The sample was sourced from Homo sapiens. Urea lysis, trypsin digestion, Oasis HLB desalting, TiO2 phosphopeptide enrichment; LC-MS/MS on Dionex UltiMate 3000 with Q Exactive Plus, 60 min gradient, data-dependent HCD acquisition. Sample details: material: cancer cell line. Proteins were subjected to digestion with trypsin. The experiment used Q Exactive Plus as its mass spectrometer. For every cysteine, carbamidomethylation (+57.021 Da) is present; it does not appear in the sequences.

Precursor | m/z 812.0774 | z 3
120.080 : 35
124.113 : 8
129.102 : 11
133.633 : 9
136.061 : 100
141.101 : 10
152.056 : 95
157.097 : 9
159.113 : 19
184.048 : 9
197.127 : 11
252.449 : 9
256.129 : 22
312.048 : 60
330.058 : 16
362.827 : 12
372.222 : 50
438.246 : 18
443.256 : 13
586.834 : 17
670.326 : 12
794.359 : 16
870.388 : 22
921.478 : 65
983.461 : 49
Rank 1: (ac)-AAPRPS(ph)PAISVSVSAPAFYAPQK [90%]
Modified residues: acetylation on the N-terminus and phosphorylation on S6
Precursor mass error: +0.4 ppm
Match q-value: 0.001
Taxon: Homo sapiens
Observed mass: 2433.210 Da
Peak identities: imm. F = 120.08 | y1-H2O = 129.10 | a2 = 157.10 | SAP internal = 256.13 | y3 = 372.22 | b4 = 438.25 | y4 = 443.26 | b8 = 870.39 | y8 = 921.48 | b9 = 983.46